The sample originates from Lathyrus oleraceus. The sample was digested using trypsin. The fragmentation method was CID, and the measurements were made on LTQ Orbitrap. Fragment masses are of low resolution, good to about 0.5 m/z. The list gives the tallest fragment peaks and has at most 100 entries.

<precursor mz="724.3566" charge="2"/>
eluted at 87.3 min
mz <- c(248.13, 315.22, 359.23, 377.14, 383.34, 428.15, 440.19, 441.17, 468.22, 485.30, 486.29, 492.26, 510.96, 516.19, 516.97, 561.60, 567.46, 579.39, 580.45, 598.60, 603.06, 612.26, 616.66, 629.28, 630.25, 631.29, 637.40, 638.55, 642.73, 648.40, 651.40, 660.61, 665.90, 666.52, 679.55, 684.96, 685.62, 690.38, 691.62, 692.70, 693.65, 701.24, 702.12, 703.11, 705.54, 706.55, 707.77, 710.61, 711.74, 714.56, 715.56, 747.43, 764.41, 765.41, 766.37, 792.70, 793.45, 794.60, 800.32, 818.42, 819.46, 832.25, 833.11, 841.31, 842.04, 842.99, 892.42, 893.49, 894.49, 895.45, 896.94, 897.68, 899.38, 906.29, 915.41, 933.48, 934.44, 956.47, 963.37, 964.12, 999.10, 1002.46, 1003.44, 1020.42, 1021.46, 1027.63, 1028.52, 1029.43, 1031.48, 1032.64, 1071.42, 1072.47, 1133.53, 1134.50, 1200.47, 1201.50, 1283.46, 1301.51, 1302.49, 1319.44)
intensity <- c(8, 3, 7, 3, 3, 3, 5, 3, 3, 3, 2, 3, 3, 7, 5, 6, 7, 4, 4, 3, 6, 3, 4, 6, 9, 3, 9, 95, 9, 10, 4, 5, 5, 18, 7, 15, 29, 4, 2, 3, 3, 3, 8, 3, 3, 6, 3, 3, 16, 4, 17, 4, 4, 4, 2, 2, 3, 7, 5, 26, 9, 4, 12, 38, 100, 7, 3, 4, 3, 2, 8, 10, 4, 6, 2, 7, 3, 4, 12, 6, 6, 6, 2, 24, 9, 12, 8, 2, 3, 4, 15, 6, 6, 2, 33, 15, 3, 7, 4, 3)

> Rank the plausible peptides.
GDAALSDAVRDETK
Estimated confidence: high, 99%
Lower-ranked matches: none in contention

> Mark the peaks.
638.55 y12(2+); 1200.47 b12; 818.42 y7; 1020.42 y9; 715.56 prec-H2O(2+); 1071.42 b11; 1201.50 b12 iso1; 648.40 y5; 630.25 b7; 1021.46 y9 iso1; 819.46 y7 iso1; 248.13 y2; 359.23 y3-H2O; 933.48 y8; 1301.51 b13; 1072.47 b11 iso1; 1133.53 y10; 1002.46 y9-H2O; 800.32 b9; 956.47 b10; 747.43 y6; 1302.49 b13 iso1; 492.26 y4; 428.15 b5; 315.22 b4; 701.24 b8; 612.26 b7-H2O; 934.44 y8 iso1; 377.14 y3; 1283.46 b13-H2O; 1134.50 y10 iso1; 915.41 y8-H2O

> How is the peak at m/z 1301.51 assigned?
Ion b13 is the peak at m/z 1301.51: the first 13 residues (GDAALSDAVRDET), charge 1+.